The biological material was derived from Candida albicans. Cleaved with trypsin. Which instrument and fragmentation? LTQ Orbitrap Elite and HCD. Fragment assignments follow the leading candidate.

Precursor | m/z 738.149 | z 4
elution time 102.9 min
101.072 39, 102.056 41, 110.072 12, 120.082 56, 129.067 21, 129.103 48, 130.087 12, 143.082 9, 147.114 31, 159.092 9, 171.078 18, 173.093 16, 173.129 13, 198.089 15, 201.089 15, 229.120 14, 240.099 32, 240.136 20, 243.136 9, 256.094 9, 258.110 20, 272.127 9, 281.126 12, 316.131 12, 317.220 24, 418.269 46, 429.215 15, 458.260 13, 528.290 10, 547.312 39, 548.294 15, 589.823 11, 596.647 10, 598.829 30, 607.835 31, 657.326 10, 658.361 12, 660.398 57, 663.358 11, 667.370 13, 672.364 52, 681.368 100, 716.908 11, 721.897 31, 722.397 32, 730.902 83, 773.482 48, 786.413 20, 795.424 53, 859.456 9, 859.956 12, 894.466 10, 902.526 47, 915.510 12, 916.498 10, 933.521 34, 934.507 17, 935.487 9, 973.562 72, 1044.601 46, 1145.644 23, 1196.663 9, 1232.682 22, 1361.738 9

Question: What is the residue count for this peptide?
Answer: Number of residues: 27.

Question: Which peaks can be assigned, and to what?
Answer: y1 +K 147.114 | y3 +GI 317.220 | y4 +T 418.269 | y5 +E 547.312 | y6 +L 660.398 | y7 +I 773.482 | y8 +E 902.526 | y9 +A 973.562 | y10 +A 1044.601 | y11 +T 1145.644 | y12 +S 1232.682 | b8 933.521 | b11²⁺ +PPS 607.835 | b12 +F 1361.738 | b12²⁺ 681.368 | b13²⁺ +V 730.902 | b14²⁺ +E 795.424 | b15²⁺ +Q 859.456 | y1-H2O 129.103 | y1-NH3 130.087 | y16-NH3²⁺ 859.956 | b2-H2O 240.136 | b8-H2O 915.510 | b8-NH3 916.498 | b8-H2O²⁺ 458.260 | b11-H2O²⁺ 598.829 | b12-H2O²⁺ 672.364 | b13-H2O²⁺ 721.897 | b13-NH3²⁺ 722.397 | b14-H2O²⁺ 786.413 | b16-NH3²⁺ 894.466 | a1 102.056 | int AA 143.082 | int TA 173.093 | int AE 201.089 | int VE 229.120 | int EQ-H2O 240.099 | int EI 243.136 | int EQ 258.110 | int AAE 272.127 | int PPSF 429.215 | int PPSFVE 657.326 | imm. Q 101.072 | imm. H 110.072 | imm. F 120.082

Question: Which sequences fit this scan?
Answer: EKKPIHAEPPSFVEQSTAAEILETGIK (prob. 99%)

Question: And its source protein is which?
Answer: ATP synthase subunit beta (ATP2, A0A1D8PKZ9), residues 139 to 165.